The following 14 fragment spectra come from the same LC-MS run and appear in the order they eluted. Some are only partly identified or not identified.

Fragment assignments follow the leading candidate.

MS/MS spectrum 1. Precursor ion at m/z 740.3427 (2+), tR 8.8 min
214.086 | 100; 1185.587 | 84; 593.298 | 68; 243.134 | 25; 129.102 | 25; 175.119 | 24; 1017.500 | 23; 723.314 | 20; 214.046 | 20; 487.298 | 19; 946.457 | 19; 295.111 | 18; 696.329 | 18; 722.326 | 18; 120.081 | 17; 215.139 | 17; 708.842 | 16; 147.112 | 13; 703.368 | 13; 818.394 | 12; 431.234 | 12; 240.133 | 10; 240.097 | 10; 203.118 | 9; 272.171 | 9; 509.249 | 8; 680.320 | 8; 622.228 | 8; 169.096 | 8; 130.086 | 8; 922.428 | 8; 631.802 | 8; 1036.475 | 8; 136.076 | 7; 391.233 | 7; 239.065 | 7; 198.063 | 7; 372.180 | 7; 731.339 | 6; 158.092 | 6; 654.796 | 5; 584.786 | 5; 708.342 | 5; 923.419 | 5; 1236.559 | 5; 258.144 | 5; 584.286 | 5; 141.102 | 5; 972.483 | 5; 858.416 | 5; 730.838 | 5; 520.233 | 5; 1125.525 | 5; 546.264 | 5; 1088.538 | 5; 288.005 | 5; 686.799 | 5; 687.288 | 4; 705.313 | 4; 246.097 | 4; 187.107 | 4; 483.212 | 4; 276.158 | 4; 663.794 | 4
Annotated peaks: {"175.119": "y1 +R", "272.171": "y2 +P", "487.298": "y4 +SK", "703.368": "y6 +TD", "818.394": "y7 +D", "946.457": "y8 +Q", "1017.500": "y9 +A", "509.249": "y9 2+", "1088.538": "y10 +A", "1185.587": "y11 +P", "593.298": "y11 2+", "295.111": "b2 +FM(ox)", "158.092": "y1-NH3", "584.286": "y11-H2O 2+", "584.786": "y11-NH3 2+", "731.339": "parent-H2O 2+", "141.102": "internal PA-CO", "169.096": "internal PA", "240.133": "internal PAA", "120.081": "Imm-F"}
Best match: FM(ox)PAAQDTDSKPR (good, 90%)

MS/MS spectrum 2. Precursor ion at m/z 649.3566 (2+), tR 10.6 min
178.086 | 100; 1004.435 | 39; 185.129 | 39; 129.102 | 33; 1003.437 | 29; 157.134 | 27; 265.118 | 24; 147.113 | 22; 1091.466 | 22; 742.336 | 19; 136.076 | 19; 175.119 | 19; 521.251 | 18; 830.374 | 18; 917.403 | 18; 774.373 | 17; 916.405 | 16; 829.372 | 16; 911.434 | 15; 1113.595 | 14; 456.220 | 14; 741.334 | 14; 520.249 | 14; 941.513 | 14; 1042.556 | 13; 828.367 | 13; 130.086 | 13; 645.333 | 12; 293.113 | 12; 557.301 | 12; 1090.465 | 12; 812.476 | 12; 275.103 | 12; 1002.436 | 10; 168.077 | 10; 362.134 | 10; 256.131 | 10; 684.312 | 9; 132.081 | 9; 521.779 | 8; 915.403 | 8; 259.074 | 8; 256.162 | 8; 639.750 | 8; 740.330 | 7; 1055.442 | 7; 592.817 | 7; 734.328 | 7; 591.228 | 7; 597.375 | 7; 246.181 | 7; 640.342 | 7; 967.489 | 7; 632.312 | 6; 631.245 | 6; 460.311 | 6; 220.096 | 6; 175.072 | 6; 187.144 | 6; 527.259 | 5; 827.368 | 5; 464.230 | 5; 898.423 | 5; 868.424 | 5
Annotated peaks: {"147.113": "y1 +K", "246.181": "y2 +V", "460.311": "y4 +TL", "597.375": "y5 +H", "812.476": "y7 +NT", "941.513": "y8 +E", "1042.556": "y9 +T", "521.779": "y9 2+", "1113.595": "y10 +A", "557.301": "y10 2+", "592.817": "y11 2+ +A", "185.129": "b2 +LA", "256.162": "b3 +A", "129.102": "y1-H2O", "130.086": "y1-NH3", "684.312": "b7-NH3", "157.134": "a2", "640.342": "parent-H2O 2+"}
Best match: LAATENTHTLVK (firm, 99%)

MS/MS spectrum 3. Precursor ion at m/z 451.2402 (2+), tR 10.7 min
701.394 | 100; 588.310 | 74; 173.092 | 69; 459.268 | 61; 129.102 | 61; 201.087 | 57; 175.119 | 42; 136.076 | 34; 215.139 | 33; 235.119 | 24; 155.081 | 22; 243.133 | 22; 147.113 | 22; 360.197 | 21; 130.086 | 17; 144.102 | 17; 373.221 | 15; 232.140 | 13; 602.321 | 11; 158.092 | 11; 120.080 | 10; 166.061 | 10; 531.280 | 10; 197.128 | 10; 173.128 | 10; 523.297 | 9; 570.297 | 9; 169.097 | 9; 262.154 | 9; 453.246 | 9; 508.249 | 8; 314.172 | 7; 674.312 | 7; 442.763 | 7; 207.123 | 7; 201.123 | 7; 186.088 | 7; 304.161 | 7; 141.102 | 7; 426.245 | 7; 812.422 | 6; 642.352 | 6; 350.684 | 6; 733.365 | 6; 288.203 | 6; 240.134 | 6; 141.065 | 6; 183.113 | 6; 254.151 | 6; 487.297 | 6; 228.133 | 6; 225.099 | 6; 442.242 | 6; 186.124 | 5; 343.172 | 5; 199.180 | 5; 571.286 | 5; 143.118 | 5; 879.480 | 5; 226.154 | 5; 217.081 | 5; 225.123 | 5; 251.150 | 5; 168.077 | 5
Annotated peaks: {"175.119": "y1 +R", "232.140": "y2 +G", "360.197": "y3 +Q", "459.268": "y4 +V", "588.310": "y5 +E", "701.394": "y6 +L", "201.087": "b2 +AE", "314.172": "b3 +L", "158.092": "y1-NH3", "343.172": "y3-NH3", "570.297": "y5-H2O", "571.286": "y5-NH3", "812.422": "y7-H2O", "173.092": "a2", "186.088": "internal QG", "215.139": "internal EL-CO", "225.123": "internal EL-H2O", "228.133": "internal VQ", "243.133": "internal EL"}
Best match: AELEVQGR (firm, 99%)

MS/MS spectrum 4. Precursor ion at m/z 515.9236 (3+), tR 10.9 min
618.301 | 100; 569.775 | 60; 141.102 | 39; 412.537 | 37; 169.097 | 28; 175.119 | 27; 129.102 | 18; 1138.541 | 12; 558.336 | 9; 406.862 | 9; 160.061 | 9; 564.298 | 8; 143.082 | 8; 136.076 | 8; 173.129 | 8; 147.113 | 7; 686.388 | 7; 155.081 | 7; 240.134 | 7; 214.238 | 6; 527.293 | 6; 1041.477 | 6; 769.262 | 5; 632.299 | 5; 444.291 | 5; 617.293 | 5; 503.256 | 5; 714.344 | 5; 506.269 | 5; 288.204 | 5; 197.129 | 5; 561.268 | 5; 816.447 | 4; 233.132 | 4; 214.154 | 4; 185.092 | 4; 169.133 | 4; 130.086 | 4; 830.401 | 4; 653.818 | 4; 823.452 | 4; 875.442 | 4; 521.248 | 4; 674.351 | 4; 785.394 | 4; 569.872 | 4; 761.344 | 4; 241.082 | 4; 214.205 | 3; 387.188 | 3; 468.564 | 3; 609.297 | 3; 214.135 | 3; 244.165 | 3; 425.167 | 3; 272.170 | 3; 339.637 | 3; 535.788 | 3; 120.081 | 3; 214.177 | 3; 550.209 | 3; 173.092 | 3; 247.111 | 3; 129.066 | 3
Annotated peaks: {"175.119": "y1 +R", "288.204": "y2 +I", "444.291": "y4 +GV", "558.336": "y5 +N", "686.388": "y6 +Q", "823.452": "y7 +H", "521.248": "y9 2+ +GC[+58.0055]", "1138.541": "y10 +P", "569.775": "y10 2+", "618.301": "y11 2+ +P", "653.818": "y12 2+ +A", "468.564": "y13 3+ +P", "143.082": "b2 +AA", "240.134": "b3 +P", "214.135": "y4-NH3 2+", "141.102": "internal AP-CO", "155.081": "internal PG", "169.097": "internal AP", "550.209": "internal PPGC[+58.0055]H"}
Best match: AAPAPPGC[+58.0055]HQNGVIR (good, 90%)

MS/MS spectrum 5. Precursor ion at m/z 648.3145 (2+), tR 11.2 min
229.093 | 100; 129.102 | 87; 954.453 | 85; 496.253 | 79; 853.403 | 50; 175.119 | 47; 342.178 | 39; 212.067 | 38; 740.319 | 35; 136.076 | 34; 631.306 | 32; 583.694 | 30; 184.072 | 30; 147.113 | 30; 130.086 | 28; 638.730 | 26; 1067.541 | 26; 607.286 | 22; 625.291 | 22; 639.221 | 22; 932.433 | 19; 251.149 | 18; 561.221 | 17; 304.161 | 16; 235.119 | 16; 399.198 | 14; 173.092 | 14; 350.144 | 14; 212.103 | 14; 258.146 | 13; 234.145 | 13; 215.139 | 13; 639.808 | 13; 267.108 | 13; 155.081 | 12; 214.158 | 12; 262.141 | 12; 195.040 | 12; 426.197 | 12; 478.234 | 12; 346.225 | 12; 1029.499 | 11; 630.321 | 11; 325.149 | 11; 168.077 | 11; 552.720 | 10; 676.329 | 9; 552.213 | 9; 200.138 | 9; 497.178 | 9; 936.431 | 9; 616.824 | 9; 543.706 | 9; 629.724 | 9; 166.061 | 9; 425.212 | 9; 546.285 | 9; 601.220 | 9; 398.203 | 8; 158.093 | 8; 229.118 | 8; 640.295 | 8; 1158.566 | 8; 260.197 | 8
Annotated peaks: {"147.113": "y1 +K", "262.141": "y2 +D", "399.198": "y3 +H", "496.253": "y4 +P", "625.291": "y5 +E", "740.319": "y6 +D", "853.403": "y7 +L", "954.453": "y8 +T", "1067.541": "y9 +L", "229.093": "b2 +NN", "342.178": "b3 +L", "129.102": "y1-H2O", "130.086": "y1-NH3", "478.234": "y4-H2O", "607.286": "y5-H2O", "936.431": "y8-H2O", "212.067": "b2-NH3", "325.149": "b3-NH3", "425.212": "b4-H2O", "426.197": "b4-NH3", "639.808": "parent-NH3 2+", "215.139": "internal LT", "229.118": "internal LD", "235.119": "internal PH", "350.144": "internal PHD"}
Best match: NNLTLDEPHDK (firm, 99%)

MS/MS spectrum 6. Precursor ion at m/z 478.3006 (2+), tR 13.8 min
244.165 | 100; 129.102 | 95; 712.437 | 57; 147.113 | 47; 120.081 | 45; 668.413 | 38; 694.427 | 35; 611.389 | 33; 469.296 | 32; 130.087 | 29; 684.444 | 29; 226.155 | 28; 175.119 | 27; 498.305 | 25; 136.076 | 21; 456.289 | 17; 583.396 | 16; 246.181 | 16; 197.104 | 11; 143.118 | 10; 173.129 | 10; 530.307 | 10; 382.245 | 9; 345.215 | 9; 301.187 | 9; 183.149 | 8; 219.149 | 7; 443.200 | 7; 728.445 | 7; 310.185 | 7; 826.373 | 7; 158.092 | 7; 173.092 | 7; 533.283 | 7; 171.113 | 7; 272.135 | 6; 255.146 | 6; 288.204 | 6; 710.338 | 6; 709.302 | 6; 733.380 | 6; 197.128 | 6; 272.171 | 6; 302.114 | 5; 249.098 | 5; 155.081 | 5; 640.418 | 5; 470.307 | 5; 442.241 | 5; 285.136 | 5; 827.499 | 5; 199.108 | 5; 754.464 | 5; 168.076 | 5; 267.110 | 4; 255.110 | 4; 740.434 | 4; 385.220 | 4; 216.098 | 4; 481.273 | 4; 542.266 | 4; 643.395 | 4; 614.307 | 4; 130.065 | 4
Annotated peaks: {"147.113": "y1 +K", "244.165": "y2 +P", "345.215": "y3 +T", "272.135": "b2 +RD", "385.220": "b3 +L", "498.305": "b4 +I", "611.389": "b5 +L", "712.437": "b6 +T", "129.102": "y1-H2O", "130.087": "y1-NH3", "226.155": "y2-H2O", "255.110": "b2-NH3", "481.273": "b4-NH3", "694.427": "b6-H2O", "470.307": "a4", "583.396": "a5", "684.444": "a6", "469.296": "parent-H2O 2+"}
Best match: RDLILTPK (tentative, 50%); else RDLLLTPK (tentative, 50%)
Mass alone cannot separate the I and L versions.

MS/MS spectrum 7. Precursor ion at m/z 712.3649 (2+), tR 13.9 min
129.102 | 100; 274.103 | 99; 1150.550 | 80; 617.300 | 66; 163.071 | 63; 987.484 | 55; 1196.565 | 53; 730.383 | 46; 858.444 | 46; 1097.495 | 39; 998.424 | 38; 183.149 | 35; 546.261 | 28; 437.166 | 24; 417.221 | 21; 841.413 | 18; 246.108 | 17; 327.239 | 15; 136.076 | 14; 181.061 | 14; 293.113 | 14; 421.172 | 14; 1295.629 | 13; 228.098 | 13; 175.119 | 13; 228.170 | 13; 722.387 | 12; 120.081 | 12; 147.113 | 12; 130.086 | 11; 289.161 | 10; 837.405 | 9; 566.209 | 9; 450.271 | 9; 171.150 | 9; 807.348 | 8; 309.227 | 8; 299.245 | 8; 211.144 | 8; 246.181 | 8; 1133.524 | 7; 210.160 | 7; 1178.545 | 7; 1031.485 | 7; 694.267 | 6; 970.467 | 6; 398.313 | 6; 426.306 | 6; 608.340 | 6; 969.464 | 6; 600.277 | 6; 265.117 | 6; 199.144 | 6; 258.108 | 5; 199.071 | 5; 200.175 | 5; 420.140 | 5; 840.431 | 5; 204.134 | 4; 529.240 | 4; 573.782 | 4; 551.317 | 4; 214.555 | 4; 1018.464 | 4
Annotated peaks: {"147.113": "y1 +K", "246.181": "y2 +V", "450.271": "y4 +GF", "551.317": "y5 +T", "608.340": "y6 +G", "722.387": "y7 +N", "837.405": "y8 +D", "998.424": "y9 +C[+58.0055]", "1097.495": "y10 +V", "1196.565": "y11 +V", "1295.629": "y12 +V", "228.170": "b2 +KV", "327.239": "b3 +V", "426.306": "b4 +V", "1031.485": "b10", "1178.545": "b11 +F", "129.102": "y1-H2O", "130.086": "y1-NH3", "210.160": "b2-H2O", "211.144": "b2-NH3", "309.227": "b3-H2O", "200.175": "a2", "299.245": "a3", "398.313": "a4", "1150.550": "a11", "120.081": "Imm-F"}
Best match: KVVVC[+58.0055]DNGTGFVK (good, 90%)

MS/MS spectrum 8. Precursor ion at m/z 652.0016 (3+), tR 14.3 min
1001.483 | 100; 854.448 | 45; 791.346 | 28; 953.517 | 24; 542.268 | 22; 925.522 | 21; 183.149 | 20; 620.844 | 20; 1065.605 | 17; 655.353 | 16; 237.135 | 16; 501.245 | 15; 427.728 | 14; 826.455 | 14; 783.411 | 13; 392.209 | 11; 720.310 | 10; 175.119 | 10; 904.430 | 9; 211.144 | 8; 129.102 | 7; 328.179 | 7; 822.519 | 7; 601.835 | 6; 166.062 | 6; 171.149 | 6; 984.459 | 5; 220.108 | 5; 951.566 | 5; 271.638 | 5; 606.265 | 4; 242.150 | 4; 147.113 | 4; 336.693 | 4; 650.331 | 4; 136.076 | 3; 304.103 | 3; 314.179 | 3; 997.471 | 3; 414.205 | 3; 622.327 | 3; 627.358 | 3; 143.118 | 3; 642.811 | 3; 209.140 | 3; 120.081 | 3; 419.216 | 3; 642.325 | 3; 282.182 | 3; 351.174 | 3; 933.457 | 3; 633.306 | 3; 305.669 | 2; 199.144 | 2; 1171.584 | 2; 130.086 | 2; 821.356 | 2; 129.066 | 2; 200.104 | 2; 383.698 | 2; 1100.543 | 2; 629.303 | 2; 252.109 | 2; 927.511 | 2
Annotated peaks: {"175.119": "y1 +R", "606.265": "y5", "720.310": "y6 +N", "791.346": "y7 +A", "904.430": "y8 +I", "1001.483": "y9 +P", "501.245": "y9 2+", "1100.543": "y10 +V", "1171.584": "y11 +A", "650.331": "y12 2+ +Q", "414.205": "b3 +RQE", "542.268": "b4 +Q", "271.638": "b4 2+", "655.353": "b5 +I", "328.179": "b5 2+", "783.411": "b6 +Q", "392.209": "b6 2+", "854.448": "b7 +A", "427.728": "b7 2+", "953.517": "b8 +V", "984.459": "y9-NH3", "383.698": "b6-NH3 2+", "419.216": "b7-NH3 2+", "627.358": "a5", "826.455": "a7", "925.522": "a8", "183.149": "internal PI-CO", "200.104": "internal QA", "211.144": "internal PI", "242.150": "internal QI", "282.182": "internal PIA"}
Best match: RQEQIQAVPIANC[+58.0055]QAAR (good, 90%)

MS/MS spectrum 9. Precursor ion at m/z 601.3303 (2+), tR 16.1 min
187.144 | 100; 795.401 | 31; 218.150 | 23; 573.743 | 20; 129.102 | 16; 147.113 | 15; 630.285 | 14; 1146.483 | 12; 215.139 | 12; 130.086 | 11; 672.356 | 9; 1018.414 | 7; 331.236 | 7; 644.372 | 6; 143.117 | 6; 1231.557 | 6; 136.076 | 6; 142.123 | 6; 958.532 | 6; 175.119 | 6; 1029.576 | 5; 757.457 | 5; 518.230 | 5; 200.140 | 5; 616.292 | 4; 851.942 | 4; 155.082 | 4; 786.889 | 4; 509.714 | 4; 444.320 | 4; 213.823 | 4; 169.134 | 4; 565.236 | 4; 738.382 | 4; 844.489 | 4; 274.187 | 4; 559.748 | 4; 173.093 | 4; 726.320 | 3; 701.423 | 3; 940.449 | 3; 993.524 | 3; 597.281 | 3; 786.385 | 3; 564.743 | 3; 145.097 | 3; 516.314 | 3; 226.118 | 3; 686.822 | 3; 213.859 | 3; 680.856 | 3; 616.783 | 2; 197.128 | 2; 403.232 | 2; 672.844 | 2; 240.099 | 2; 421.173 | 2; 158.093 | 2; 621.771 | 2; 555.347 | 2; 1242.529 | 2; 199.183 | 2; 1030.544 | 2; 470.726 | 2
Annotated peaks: {"175.119": "y1 +R", "274.187": "y2 +V", "403.232": "y3 +E", "516.314": "y4 +L", "644.372": "y5 +Q", "757.457": "y6 +L", "844.489": "y7 +S", "958.532": "y8 +N", "1029.576": "y9 +A", "173.093": "b2 +AT", "158.093": "y1-NH3", "155.082": "b2-H2O", "226.118": "b3-H2O", "145.097": "a2"}
Best match: ATANSLQLEVR (good, 90%)

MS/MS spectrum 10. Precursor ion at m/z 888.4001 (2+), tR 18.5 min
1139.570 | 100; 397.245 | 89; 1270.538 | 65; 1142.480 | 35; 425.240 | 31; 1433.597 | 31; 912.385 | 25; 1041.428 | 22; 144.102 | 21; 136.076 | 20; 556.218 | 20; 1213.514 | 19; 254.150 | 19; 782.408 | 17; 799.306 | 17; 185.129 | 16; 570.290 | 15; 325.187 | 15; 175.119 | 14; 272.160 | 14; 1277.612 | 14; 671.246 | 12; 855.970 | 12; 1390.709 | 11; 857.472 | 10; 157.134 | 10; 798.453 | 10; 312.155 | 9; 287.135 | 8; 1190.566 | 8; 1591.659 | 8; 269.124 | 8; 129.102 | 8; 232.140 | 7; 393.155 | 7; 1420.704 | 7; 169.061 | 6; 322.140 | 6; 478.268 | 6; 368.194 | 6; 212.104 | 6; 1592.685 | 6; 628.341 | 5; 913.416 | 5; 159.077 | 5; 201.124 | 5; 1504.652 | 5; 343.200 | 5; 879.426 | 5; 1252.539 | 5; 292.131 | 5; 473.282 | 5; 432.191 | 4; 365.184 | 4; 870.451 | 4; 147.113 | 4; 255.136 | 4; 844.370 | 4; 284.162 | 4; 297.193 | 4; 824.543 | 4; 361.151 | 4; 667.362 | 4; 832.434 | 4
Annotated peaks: {"175.119": "y1 +R", "232.140": "y2 +G", "393.155": "y3 +C[+58.0055]", "556.218": "y4 +Y", "671.246": "y5 +D", "799.306": "y6 +Q", "912.385": "y7 +L", "1041.428": "y8 +E", "1142.480": "y9 +T", "1213.514": "y10 +A", "1270.538": "y11 +G", "1433.597": "y12 +Y", "1504.652": "y13 +A", "1591.659": "y14 +S", "185.129": "b2 +LA", "272.160": "b3 +S", "343.200": "b4 +A", "1252.539": "y11-H2O", "254.150": "b3-H2O", "325.187": "b4-H2O", "157.134": "a2", "159.077": "internal AS", "292.131": "internal AYG", "322.140": "internal SAY", "136.076": "Imm-Y"}
Best match: LASAYGATELQDYC[+58.0055]GR (good, 90%)

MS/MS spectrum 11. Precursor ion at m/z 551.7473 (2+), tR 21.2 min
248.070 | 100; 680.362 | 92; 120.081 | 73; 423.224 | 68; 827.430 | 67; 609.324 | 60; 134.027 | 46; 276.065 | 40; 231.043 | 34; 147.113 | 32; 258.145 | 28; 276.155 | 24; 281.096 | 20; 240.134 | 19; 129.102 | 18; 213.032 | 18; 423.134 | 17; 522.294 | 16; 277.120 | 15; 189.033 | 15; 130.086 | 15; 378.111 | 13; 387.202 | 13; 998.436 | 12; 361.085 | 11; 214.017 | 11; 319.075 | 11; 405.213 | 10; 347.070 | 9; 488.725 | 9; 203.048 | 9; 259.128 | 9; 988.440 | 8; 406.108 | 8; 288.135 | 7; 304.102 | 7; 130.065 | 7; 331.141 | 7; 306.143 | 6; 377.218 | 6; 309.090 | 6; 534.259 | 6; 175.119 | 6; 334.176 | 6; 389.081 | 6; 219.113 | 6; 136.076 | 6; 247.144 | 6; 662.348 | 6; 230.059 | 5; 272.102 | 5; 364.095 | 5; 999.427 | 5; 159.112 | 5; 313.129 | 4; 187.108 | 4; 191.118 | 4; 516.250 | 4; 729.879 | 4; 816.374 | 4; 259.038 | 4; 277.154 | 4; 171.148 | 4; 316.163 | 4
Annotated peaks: {"147.113": "y1 +K", "276.155": "y2 +E", "423.224": "y3 +F", "522.294": "y4 +V", "609.324": "y5 +S", "680.362": "y6 +A", "827.430": "y7 +F", "988.440": "y8 +C[+58.0055]", "276.065": "b2 +NC[+58.0055]", "423.134": "b3 +F", "129.102": "y1-H2O", "130.086": "y1-NH3", "258.145": "y2-H2O", "259.128": "y2-NH3", "405.213": "y3-H2O", "662.348": "y6-H2O", "259.038": "b2-NH3", "406.108": "b3-NH3", "248.070": "a2", "159.112": "internal SV-CO", "187.108": "internal SV", "191.118": "internal FA-CO", "219.113": "internal FA", "247.144": "internal VF", "277.120": "internal FE", "281.096": "internal C[+58.0055]F-CO", "288.135": "internal FAS-H2O", "306.143": "internal FAS", "309.090": "internal C[+58.0055]F", "316.163": "internal SVF-H2O", "334.176": "internal SVF", "120.081": "Imm-F"}
Best match: NC[+58.0055]FASVFEK (good, 90%)

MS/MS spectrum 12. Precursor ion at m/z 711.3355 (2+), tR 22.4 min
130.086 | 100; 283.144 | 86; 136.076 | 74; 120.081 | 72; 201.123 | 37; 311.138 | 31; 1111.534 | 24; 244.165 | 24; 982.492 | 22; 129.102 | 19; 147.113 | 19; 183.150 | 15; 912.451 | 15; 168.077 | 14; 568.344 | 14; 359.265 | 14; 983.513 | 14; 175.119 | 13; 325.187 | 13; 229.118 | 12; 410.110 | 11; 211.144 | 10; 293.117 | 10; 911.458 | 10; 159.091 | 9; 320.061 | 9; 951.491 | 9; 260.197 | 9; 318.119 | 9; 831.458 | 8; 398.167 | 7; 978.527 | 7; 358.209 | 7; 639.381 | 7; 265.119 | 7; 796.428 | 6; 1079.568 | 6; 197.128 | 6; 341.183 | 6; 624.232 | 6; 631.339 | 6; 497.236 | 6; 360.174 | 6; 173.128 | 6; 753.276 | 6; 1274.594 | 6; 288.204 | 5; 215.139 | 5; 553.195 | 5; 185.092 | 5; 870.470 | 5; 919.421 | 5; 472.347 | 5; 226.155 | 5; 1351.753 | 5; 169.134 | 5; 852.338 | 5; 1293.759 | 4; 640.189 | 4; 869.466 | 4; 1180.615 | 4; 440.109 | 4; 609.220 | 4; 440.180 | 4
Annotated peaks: {"147.113": "y1 +K", "260.197": "y2 +L", "359.265": "y3 +V", "472.347": "y4 +I", "796.428": "y6 +C[+58.0055]Y", "911.458": "y7 +D", "982.492": "y8 +A", "1111.534": "y9 +E", "1274.594": "y10 +Y", "311.138": "b2 +FY", "440.180": "b3 +E", "129.102": "y1-H2O", "130.086": "y1-NH3", "283.144": "a2", "440.109": "internal DC[+58.0055]Y", "553.195": "internal DC[+58.0055]YI", "120.081": "Imm-F", "136.076": "Imm-Y"}
Best match: FYEADC[+58.0055]YIVLK (good, 90%)

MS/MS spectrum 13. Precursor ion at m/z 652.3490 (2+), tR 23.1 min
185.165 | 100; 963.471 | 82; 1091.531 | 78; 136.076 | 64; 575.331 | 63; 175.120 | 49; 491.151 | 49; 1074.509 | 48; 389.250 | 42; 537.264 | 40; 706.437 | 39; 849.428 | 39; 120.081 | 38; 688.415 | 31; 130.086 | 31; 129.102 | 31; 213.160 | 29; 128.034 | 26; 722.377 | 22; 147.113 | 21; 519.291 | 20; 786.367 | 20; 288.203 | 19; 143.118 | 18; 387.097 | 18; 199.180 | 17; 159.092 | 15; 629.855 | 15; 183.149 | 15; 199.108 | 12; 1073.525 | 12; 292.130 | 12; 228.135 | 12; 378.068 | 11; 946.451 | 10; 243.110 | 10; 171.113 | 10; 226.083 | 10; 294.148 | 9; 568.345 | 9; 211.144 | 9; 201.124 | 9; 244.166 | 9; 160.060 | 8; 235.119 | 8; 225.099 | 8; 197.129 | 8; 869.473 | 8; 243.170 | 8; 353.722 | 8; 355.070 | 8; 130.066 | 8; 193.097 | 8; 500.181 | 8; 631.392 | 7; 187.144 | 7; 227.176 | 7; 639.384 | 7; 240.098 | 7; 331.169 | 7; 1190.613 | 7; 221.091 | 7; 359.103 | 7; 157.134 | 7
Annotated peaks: {"175.120": "y1 +R", "288.203": "y2 +L", "389.250": "y3 +T", "575.331": "y4 +W", "688.415": "y5 +L", "849.428": "y6 +C[+58.0055]", "963.471": "y7 +N", "1091.531": "y8 +Q", "213.160": "b2 +LV", "946.451": "y7-NH3", "1073.525": "y8-H2O", "1074.509": "y8-NH3", "537.264": "y8-H2O 2+", "185.165": "a2", "228.135": "internal VQ", "243.110": "internal QN", "159.092": "Imm-W"}
Best match: LVQNC[+58.0055]LWTLR (good, 90%)

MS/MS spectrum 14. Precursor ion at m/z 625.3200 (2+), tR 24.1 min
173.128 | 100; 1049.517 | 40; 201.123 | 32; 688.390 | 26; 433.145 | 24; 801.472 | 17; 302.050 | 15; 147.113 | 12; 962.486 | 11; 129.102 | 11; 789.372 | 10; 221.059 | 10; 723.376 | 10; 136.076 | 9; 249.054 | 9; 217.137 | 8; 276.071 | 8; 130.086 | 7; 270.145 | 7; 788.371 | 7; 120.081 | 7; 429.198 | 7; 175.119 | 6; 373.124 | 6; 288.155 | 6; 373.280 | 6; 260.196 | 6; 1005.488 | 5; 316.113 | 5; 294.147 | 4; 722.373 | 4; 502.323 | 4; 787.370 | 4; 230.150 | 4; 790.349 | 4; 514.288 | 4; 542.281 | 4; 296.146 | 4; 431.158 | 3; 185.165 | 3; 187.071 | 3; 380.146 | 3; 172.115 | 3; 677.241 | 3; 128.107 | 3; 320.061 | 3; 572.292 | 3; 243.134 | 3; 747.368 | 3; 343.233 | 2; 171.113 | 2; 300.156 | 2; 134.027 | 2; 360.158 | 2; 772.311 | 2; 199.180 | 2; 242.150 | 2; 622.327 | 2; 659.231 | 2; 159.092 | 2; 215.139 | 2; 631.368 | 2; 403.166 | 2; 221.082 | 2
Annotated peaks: {"147.113": "y1 +K", "260.196": "y2 +L", "373.280": "y3 +L", "502.323": "y4 +E", "631.368": "y5 +E", "688.390": "y6 +G", "801.472": "y7 +L", "962.486": "y8 +C[+58.0055]", "1049.517": "y9 +S", "201.123": "b2 +SL", "288.155": "b3 +S", "129.102": "y1-H2O", "130.086": "y1-NH3", "270.145": "b3-H2O", "431.158": "b4-H2O", "173.128": "a2", "171.113": "internal LG", "187.071": "internal GE", "215.139": "internal EL-CO", "221.059": "internal SC[+58.0055]-CO", "243.134": "internal EL", "249.054": "internal SC[+58.0055]", "300.156": "internal LGE", "316.113": "internal GEE", "429.198": "internal LGEE"}
Best match: SLSC[+58.0055]LGEELLK (good, 90%)

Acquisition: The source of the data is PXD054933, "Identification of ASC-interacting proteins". Sample from Mus musculus. BMDMs primed with LPS (500 ng/mL, 4 h) then ATP (5 mM, 20 min); lysates immunoprecipitated with anti-ASC antibody; LC-MS/MS on Q Exactive HF. Sample details: material: bone marrow-derived macrophages; genotype: wild type; treatment: LPS plus ATP; dose: LPS 500 ng/mL, ATP 5 mM; extract: anti-ASC immunoprecipitation. The peptides result from digestion with trypsin. Instrument: Q Exactive HF, HCD.